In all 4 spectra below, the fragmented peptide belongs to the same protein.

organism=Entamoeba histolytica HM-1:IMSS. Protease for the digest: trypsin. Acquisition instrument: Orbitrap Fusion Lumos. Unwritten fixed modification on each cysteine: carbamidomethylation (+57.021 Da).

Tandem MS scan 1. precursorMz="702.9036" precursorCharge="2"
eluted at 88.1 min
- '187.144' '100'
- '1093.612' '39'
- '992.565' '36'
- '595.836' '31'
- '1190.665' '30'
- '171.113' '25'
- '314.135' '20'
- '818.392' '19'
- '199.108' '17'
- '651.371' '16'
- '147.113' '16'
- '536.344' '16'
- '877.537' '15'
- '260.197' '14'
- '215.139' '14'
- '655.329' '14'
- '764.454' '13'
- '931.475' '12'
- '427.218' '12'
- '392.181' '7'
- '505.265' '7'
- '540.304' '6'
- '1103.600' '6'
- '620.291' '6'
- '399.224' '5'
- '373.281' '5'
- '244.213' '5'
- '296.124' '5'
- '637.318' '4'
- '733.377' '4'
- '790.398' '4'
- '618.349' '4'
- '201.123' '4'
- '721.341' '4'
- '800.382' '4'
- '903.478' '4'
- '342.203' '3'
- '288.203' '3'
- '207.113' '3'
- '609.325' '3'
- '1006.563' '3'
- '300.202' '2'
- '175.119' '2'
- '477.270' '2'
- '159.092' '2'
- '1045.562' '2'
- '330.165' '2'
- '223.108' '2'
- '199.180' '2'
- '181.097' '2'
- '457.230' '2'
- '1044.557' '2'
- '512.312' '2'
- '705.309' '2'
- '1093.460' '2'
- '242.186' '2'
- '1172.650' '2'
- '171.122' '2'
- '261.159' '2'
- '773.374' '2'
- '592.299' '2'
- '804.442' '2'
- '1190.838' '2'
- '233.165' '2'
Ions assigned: 147.113 y1; 171.113 internal PT-CO; 181.097 internal PT-H2O; 187.144 a2; 199.108 internal PT; 215.139 b2; 242.186 y2-H2O; 260.197 y2; 296.124 internal PTD-H2O; 314.135 internal PTD; 330.165 internal TDL; 342.203 internal DLL; 373.281 y3; 392.181 internal LDY; 427.218 internal IPTD; 457.230 internal DLLD; 505.265 internal LLDY; 536.344 y4; 540.304 internal PTDLL; 595.836 y10++; 651.371 y5; 655.329 internal PTDLLD; 764.454 y6; 877.537 y7; 992.565 y8; 1093.612 y9; 1172.650 y10-H2O; 1190.665 y10
Likeliest peptide: TIPTDLLDYIIK - confident

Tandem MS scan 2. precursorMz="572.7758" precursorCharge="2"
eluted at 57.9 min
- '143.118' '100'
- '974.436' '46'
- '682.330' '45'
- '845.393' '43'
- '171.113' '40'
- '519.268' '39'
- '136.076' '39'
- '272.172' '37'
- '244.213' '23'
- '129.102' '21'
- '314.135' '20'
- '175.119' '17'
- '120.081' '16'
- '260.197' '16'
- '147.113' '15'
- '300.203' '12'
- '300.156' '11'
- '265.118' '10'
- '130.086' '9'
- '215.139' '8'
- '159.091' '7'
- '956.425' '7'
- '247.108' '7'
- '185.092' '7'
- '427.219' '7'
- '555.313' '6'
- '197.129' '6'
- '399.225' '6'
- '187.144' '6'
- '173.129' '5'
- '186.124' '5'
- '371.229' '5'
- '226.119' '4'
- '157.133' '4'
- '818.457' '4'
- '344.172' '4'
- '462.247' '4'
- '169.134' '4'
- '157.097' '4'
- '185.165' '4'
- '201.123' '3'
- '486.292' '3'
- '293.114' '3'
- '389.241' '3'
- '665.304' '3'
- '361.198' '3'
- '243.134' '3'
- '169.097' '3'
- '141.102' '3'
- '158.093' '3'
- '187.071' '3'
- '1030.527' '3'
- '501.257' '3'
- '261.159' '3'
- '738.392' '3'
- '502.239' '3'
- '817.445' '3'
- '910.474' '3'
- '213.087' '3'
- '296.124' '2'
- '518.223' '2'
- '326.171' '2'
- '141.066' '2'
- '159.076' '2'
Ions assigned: 136.076 immonium Y; 141.066 internal GT-H2O; 143.118 a2; 158.093 y1-NH3; 159.076 internal GT; 159.091 immonium W; 171.113 b2; 175.119 y1; 215.139 internal IE-CO; 243.134 internal IE; 265.118 internal EY-CO; 293.114 internal EY; 300.156 b3; 344.172 y2-NH3; 361.198 y2; 462.247 y3; 501.257 y4-H2O; 502.239 y4-NH3; 519.268 y4; 682.330 y5; 845.393 y6; 956.425 y7-H2O; 974.436 y7
Likeliest peptide: GIEYYGTWR - confident

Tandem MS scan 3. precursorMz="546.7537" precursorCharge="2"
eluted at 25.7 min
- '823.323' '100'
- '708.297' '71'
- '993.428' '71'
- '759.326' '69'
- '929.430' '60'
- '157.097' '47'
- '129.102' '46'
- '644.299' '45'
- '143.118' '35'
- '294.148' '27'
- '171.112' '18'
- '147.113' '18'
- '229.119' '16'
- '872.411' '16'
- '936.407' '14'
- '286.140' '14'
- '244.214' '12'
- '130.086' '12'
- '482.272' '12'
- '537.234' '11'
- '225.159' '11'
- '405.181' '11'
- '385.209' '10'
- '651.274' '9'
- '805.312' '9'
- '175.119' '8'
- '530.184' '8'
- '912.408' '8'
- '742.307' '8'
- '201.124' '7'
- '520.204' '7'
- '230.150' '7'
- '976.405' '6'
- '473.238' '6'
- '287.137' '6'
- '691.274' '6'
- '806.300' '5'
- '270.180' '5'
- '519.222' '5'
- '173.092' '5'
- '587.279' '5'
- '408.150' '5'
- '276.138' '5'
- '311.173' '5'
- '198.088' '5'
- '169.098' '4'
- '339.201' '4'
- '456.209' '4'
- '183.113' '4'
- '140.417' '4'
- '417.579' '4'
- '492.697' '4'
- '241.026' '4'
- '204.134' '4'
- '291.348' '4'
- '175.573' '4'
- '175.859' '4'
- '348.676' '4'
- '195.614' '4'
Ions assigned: 129.102 a2; 130.086 y1-NH3; 143.118 internal GL-CO; 147.113 y1; 157.097 b2; 171.112 internal GL; 201.124 internal LD-CO; 229.119 internal LD; 230.150 y2-CH4SO; 270.180 b3; 276.138 y2-H2O; 286.140 internal GLD; 294.148 y2; 385.209 b4; 405.181 y3-H2O; 473.238 y4-CH4SO; 519.222 y4-H2O; 520.204 y4-NH3; 537.234 y4; 587.279 y5-CH4SO; 644.299 y6-CH4SO; 651.274 y5; 691.274 y6-NH3; 708.297 y6; 759.326 y7-CH4SO; 805.312 y7-H2O; 806.300 y7-NH3; 823.323 y7; 872.411 y8-CH4SO; 929.430 y9-CH4SO; 936.407 y8; 976.405 y9-NH3; 993.428 y9
Likeliest peptide: VGLDGNNEM(ox)K - confident

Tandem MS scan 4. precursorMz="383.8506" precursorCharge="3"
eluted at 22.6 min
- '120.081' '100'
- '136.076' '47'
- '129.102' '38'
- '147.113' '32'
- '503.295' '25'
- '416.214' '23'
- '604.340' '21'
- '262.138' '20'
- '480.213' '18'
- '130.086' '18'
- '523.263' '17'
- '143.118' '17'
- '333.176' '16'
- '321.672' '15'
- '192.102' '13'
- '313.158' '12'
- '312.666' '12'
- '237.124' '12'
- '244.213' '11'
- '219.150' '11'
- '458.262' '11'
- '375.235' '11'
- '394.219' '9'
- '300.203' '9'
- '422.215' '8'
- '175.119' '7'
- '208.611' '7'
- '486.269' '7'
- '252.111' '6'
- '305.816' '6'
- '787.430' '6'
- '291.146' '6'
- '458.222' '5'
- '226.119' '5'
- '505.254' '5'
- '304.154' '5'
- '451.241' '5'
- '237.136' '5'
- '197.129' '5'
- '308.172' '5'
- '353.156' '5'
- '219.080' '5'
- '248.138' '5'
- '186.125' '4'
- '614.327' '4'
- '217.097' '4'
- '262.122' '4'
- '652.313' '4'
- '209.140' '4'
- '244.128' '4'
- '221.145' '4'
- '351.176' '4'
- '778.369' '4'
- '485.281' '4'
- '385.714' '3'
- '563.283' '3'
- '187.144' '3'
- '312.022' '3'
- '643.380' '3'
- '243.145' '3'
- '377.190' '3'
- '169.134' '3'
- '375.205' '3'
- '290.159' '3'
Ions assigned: 120.081 immonium F; 129.102 y1-H2O; 130.086 y1-NH3; 143.118 a2; 147.113 y1; 244.128 y2-H2O; 262.138 y2; 290.159 b3-H2O; 308.172 b3; 333.176 y3; 351.176 internal VHN; 353.156 internal HNT; 394.219 a4; 416.214 y4-CH4SO; 422.215 b4; 480.213 y4; 505.254 b5-H2O; 523.263 b5; 563.283 y5-CH4SO; 778.369 y7-CH4SO
Likeliest peptide: AVHNTFM(ox)ADK - confident

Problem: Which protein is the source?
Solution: Rap/Ran GTPase activating protein, putative (EHI_139960, C4M954).

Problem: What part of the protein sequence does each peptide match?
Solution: TIPTDLLDYIIK (249-260), VGLDGNNEMK (675-684), GIEYYGTWR (1195-1203), AVHNTFMADK (1310-1319).

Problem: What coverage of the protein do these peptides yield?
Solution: The protein has 1362 residues and they cover 41 of them (3%).